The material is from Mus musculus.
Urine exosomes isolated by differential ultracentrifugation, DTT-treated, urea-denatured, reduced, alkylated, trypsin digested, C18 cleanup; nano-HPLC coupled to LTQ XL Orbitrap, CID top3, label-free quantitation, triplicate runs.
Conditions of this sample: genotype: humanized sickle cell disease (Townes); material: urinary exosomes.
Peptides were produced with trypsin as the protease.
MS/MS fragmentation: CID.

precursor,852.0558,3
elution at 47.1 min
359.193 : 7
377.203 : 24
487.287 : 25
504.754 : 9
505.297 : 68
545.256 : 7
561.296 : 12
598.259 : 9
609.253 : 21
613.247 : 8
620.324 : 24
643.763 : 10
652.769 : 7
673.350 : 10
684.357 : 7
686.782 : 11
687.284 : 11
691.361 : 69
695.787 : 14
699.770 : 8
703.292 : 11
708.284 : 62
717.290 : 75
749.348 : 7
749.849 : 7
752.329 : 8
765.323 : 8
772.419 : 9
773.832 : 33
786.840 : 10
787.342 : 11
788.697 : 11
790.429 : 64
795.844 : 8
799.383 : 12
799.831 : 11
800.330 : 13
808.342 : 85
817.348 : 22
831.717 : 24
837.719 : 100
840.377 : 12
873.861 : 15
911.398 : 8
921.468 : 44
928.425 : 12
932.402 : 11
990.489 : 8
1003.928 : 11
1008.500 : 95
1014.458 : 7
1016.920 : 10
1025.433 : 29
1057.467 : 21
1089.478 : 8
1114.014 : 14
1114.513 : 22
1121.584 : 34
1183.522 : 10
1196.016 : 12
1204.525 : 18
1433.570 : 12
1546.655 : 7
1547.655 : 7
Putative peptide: [Carbamyl]-FHTVRDEEC[Carbamidomethyl]SELSMVADKTEK (prob. 85%)
Modified residues: carbamylation on the N-terminus and carbamidomethylation on C9; Intensity explained: 78%; Bonds covered: 17 of 20
Peak identities:
359.193 : 7 (y3-H2O)
377.203 : 24 (y3)
487.287 : 25 (y4-H2O)
504.754 : 9 (y9++)
505.297 : 68 (y4)
545.256 : 7 (none)
561.296 : 12 (y10++)
598.259 : 9 (none)
609.253 : 21 (b9++)
613.247 : 8 (none)
620.324 : 24 (y5)
643.763 : 10 (b10-H2O++)
652.769 : 7 (b10++)
673.350 : 10 (y6-H2O)
684.357 : 7 (b5)
686.782 : 11 (none)
687.284 : 11 (none)
691.361 : 69 (y6)
695.787 : 14 (none)
699.770 : 8 (none)
703.292 : 11 (none)
708.284 : 62 (b11-H2O++)
717.290 : 75 (b11++)
749.348 : 7 (y13++)
749.849 : 7 (y13++ 13C)
752.329 : 8 (none)
765.323 : 8 (b12-NH3++)
772.419 : 9 (y7-H2O)
773.832 : 33 (b12++)
786.840 : 10 (none)
787.342 : 11 (none)
788.697 : 11 (y20+++)
790.429 : 64 (y7)
795.844 : 8 (none)
799.383 : 12 (b6)
799.831 : 11 (none)
800.330 : 13 (none)
808.342 : 85 (b13-H2O++)
817.348 : 22 (b13++)
831.717 : 24 (none)
837.719 : 100 (none)
840.377 : 12 (none)
873.861 : 15 (b14-H2O++)
911.398 : 8 (b7-NH3)
921.468 : 44 (y8)
928.425 : 12 (b7)
932.402 : 11 (b15++)
990.489 : 8 (y9-H2O)
1003.928 : 11 (none)
1008.500 : 95 (y9)
1014.458 : 7 (none)
1016.920 : 10 (b17-NH3++)
1025.433 : 29 (b17++)
1057.467 : 21 (b8)
1089.478 : 8 (b18++)
1114.014 : 14 (y19++)
1114.513 : 22 (y19++ 13C)
1121.584 : 34 (y10)
1183.522 : 10 (none)
1196.016 : 12 (b20-NH3++)
1204.525 : 18 (b20++)
1433.570 : 12 (b11)
1546.655 : 7 (b12)
1547.655 : 7 (b12 13C)